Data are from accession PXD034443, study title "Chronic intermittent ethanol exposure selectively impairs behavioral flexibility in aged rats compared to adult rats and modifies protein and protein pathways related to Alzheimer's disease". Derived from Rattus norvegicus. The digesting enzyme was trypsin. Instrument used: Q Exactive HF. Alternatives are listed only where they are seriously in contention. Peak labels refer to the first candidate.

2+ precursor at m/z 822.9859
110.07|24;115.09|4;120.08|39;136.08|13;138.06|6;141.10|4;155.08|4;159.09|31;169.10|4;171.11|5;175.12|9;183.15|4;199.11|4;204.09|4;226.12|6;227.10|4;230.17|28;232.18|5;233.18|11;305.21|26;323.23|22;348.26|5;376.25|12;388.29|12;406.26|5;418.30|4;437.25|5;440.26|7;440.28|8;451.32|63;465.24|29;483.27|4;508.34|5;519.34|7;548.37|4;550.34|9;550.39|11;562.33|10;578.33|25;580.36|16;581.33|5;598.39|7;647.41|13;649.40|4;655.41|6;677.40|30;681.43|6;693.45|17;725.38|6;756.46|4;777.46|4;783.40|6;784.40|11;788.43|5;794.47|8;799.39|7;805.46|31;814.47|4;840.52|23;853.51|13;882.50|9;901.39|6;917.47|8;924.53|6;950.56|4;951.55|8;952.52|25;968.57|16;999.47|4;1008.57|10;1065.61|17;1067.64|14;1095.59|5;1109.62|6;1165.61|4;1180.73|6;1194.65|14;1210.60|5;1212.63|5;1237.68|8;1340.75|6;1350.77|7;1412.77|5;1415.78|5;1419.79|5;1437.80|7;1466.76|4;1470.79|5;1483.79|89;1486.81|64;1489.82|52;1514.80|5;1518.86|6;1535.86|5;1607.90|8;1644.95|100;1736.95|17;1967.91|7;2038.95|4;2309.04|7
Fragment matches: {"y1 +K[TMTpro]": 451.32, "y2 +E": 580.36, "y3 +L": 693.45, "y4 +F": 840.52, "y5 +Q": 968.57, "y6 +V": 1067.64, "y7 +I": 1180.73, "b1 +[TMTpro]-C[Carbamidomethyl]": 465.24, "b2 +I": 578.33, "b3 +V": 677.40, "b4 +Q": 805.46, "b5 +F": 952.52, "b6 +L": 1065.61, "b7 +E": 1194.65, "y5-H2O": 950.56, "y5-NH3": 951.55, "b4-NH3": 788.43, "a1": 437.25, "a2": 550.34, "a3": 649.40, "a4": 777.46, "a5": 924.53, "p-NH3++": 814.47, "Imm-F": 120.08, "whole tag": 305.21}
Proposed sequence: [TMTpro]-C[Carbamidomethyl]IVQFLEK[TMTpro] (0.99)
Formula: C63[13C]14H127N13[15N]4O19S; Intensity explained: 34%; Bond coverage: 7 of 7; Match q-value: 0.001; Protein: Serine/threonine-protein phosphatase 2A 56 kDa regulatory subunit (Ppp2r5e, A0ABK0LBC2); Location: 287-294; Species: Rattus norvegicus; Measured neutral mass: 1643.957 Da; Peptide ends: one end was not made by the enzyme; Order taken from the database: none